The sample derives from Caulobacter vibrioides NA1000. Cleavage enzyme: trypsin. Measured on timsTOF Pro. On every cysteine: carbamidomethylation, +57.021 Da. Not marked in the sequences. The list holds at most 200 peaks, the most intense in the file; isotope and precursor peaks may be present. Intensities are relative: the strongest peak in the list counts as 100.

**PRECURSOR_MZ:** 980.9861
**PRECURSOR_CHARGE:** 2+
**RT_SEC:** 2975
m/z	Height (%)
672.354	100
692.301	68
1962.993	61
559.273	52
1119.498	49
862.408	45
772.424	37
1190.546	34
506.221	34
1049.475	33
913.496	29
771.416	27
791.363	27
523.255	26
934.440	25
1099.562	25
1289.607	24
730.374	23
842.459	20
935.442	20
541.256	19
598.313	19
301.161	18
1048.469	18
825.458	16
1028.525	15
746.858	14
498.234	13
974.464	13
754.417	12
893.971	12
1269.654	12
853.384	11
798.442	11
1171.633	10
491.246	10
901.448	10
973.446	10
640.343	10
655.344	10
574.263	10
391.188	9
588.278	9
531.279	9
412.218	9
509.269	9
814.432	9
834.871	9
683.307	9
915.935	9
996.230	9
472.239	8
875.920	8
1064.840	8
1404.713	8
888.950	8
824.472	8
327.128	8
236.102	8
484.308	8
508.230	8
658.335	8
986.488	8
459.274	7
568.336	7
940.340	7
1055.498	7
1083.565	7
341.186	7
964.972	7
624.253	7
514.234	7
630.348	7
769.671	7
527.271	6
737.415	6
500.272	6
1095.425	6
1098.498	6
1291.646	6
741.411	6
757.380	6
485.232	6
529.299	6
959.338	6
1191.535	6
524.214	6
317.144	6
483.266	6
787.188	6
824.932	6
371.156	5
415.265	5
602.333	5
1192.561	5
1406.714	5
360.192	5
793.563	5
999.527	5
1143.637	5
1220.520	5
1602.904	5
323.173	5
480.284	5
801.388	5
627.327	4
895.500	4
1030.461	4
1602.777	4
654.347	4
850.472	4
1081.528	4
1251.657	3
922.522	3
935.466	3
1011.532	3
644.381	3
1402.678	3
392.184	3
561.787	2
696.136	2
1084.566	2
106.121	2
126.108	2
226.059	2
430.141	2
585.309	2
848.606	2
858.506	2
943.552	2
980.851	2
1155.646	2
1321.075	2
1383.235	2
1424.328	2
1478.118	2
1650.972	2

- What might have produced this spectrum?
  TGLSAEIVAADAAVWDDTR
ID confidence: very strong

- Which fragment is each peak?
  b7 = 672.354, y5 = 692.301, b6 = 559.273, y10 = 1119.498, y7 = 862.408, y11 = 1190.546, y4 = 506.221, b10 = 913.496, b8 = 771.416, y6 = 791.363, b12 = 1099.562, y12 = 1289.607, b9 = 842.459, b6-H2O = 541.256, y9 = 1048.469, b11 = 1028.525, b14 = 1269.654, y3 = 391.188, a6 = 531.279, b5-H2O = 412.218, b4-H2O = 341.186, y14-H2O++ = 757.380, b10-H2O = 895.500, y9-H2O = 1030.461, y15 = 1602.777, b7-H2O = 654.347, b12-H2O = 1081.528, b14-H2O = 1251.657, y13 = 1402.678